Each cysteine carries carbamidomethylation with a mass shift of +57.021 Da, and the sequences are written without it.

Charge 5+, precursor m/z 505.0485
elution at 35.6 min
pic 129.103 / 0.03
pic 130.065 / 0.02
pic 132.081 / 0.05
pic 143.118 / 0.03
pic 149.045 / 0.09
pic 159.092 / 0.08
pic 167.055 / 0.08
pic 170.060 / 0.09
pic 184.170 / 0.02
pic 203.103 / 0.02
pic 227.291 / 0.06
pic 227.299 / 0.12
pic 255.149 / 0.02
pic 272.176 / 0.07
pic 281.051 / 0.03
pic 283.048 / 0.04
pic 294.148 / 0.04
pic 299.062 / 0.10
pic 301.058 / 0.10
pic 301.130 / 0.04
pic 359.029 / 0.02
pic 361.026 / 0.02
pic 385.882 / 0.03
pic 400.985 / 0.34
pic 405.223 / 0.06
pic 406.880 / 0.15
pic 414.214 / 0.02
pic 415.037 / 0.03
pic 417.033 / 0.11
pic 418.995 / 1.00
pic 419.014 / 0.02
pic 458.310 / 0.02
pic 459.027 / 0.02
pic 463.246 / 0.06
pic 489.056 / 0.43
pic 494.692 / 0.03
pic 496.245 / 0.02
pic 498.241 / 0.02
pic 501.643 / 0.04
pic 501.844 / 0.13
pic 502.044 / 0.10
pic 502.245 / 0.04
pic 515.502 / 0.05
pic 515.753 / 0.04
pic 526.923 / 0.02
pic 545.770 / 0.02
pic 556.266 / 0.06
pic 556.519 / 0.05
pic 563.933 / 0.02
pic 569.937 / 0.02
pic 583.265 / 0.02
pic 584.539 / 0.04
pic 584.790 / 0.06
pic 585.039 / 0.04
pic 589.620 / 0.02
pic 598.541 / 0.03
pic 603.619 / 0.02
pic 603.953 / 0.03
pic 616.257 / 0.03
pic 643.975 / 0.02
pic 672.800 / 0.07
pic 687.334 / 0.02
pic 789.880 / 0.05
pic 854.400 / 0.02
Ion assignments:
294.148 y2
406.880 y10^3+
789.880 y14^2+
526.923 y14^3+
854.400 y15^2+
569.937 y15^3+
603.619 y16^3+
129.103 y1-H2O
272.176 a2
501.643 prec-NH3^5+
159.092 immonium W
603.953 y16^3+ iso1
What it could be:
1. WIYHLTEGSTDLRTEGRPDM[Oxidation]K (0.90)
Modifications: oxidation on M20
Elemental formula: C109H169N31O36S
Error: -0.2 ppm
Explained intensity: 13%
Backbone bonds with an ion: 5 of 20
Protein: Apolipoprotein M (APOM, O95445)
Protein positions: 100-120
Organism: Homo sapiens
Observed mass: 2520.206 Da
Residues whose order the peaks leave open: W1-L5, G8-D11, L12-D19, M20-K21

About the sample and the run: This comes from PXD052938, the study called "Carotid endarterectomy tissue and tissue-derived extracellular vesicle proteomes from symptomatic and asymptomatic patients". The analysed material came from Homo sapiens. Protease for the digest: trypsin. Setup: Orbitrap Exploris 480, HCD.